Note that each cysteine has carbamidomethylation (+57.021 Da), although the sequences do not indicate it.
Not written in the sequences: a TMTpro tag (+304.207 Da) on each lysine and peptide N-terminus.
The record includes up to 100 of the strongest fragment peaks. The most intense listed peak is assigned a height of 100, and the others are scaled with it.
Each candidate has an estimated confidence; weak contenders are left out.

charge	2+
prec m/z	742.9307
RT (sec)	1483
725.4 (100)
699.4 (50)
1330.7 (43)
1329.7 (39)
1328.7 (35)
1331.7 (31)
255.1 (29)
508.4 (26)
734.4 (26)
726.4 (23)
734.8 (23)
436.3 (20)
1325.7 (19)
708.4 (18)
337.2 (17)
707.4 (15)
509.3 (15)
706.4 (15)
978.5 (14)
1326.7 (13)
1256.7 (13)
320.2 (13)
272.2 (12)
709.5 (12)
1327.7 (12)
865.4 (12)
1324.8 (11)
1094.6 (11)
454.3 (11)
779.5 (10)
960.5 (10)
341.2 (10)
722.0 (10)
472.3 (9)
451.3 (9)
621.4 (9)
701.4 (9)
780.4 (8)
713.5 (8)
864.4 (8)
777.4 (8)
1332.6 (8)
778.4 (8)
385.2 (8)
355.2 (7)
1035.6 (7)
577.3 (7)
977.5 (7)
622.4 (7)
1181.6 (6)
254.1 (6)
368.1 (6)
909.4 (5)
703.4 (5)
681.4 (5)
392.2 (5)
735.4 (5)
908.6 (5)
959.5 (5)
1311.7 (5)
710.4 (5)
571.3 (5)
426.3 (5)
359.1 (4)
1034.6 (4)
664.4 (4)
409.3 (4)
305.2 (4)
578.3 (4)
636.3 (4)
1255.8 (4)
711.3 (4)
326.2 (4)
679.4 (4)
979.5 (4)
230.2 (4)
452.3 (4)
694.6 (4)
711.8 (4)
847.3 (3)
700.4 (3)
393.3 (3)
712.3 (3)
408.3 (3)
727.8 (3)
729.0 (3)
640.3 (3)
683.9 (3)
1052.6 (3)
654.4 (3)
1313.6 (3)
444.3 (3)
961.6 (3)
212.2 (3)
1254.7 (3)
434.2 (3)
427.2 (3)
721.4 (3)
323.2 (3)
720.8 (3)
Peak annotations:
- 451.3: y1+ +K
- 508.4: y2+ +G
- 621.4: y3+ +I
- 708.4: y4+ +S
- 779.5: y5+ +A
- 908.6: y6+ +E
- 392.2: b1+ +S
- 577.3: b3+ +GQ
- 706.4: b4+ +E
- 777.4: b5+ +A
- 864.4: b6+ +S
- 977.5: b7+ +I
- 1034.6: b8+ +G
- 847.3: b6-NH3+
- 959.5: b7-H2O+
- 960.5: b7-NH3+
- 452.3: y1+ isotope
- 961.6: b7-NH3+ isotope
Best match: SGQEASIGK, 90%
Modified residues: only the fixed ones
Formula: C51[13C]14H111N13[15N]4O21
Precursor mass error: -1.6 ppm
Cleavages seen: 7 of 8
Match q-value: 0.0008
Protein: CWF19-like protein 1 (CWF19L1, Q69YN2)
Protein positions: 269-277
Protein's organism: Homo sapiens
Order not fixed by the main ion series: G2-Q3

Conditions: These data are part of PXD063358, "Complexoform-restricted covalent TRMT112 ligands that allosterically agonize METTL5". This sample is of Homo sapiens origin. Cleaved with trypsin. The experiment used CID for fragmentation. Expect fragment mass errors of up to 0.5 m/z.